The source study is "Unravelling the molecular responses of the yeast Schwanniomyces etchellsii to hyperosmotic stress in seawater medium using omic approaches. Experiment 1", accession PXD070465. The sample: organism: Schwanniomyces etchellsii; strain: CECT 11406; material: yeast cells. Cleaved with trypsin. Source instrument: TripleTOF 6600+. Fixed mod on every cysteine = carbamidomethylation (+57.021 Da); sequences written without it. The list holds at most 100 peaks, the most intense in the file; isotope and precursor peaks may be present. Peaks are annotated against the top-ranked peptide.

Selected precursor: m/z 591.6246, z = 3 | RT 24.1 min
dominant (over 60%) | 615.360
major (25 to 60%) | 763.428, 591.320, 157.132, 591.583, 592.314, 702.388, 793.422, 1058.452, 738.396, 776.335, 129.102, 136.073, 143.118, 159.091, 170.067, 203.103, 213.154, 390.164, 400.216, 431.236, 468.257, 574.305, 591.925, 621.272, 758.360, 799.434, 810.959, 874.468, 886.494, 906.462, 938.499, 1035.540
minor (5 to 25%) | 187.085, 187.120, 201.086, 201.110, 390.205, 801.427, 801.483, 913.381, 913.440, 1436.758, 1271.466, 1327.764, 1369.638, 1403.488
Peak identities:
- Y immonium, 136.073
- a2, 143.118
- SAIQ internal, 400.216
- y3, 431.236
- y5, 615.360
- y6, 702.388
- b7, 758.360
- y7, 799.434
Peptide: GIFGYGYESPSAIQQR
Probability: 0.90
Molecular formula: C80H117N21O25
Mass error: -0.6 ppm
Matched intensity: 23%
Bond coverage: 5 of 15
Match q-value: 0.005
Observed mass: 1771.852 Da
Residues the ladder does not order: G1-Y7, E8-S9, A12-I13, Q14-R16